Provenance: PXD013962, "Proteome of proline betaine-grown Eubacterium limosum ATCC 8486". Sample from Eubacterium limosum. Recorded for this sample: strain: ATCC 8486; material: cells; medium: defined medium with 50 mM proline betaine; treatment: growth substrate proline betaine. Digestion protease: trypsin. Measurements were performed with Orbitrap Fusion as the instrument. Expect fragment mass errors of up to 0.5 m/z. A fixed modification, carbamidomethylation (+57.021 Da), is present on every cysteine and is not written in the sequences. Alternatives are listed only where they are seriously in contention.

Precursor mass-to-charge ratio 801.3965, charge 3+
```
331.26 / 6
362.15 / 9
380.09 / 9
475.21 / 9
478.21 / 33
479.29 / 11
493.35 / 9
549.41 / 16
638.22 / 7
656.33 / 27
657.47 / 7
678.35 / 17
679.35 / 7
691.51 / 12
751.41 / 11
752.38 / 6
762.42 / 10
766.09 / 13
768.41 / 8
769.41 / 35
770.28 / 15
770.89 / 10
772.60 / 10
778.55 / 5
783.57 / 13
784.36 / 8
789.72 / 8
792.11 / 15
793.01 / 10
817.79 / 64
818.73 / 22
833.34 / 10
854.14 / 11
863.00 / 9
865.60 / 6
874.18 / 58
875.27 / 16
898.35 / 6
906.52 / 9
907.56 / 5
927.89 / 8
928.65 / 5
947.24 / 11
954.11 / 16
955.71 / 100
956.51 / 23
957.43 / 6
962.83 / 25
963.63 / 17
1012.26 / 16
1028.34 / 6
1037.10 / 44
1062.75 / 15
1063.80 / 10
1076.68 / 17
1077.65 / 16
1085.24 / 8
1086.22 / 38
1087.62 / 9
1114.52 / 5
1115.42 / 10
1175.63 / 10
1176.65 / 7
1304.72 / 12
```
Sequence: DYTLYLPTDELTAEVEAFVGR
Conf.: 99%
Mods: none
Precursor mass error: -0.5 ppm
Explained intensity: 60%
Source protein: Polyribonucleotide nucleotidyltransferase (pnp, A0AAC9QWQ6)
Location: 229-249
Measured neutral mass: 2401.168 Da
Residues the ladder does not order: D1-Y2, P7-A13, E14-V15
Peak assignments: y17++ (955.71), y15++ (817.79), y16++ (874.18), b19++ (1086.22), b6 (769.41), y4 (478.21), b5 (656.33), b17++ (962.83), y6 (678.35), b17-H2O++ (954.11), y5 (549.41), y18++ (1012.26), y19++ (1062.75), b6 13C (770.28), b6-H2O (751.41), b15-H2O++ (854.14), y4 13C (479.29), b4-H2O (475.21), b4 (493.35), b15++ (863.00), b3 (380.09), b3-H2O (362.15), y8 (906.52), b5 13C (657.47), b5-H2O (638.22), y6 13C (679.35), y3 (331.26), b6-H2O 13C (752.38), b20++ (1114.52), y8 13C (907.56)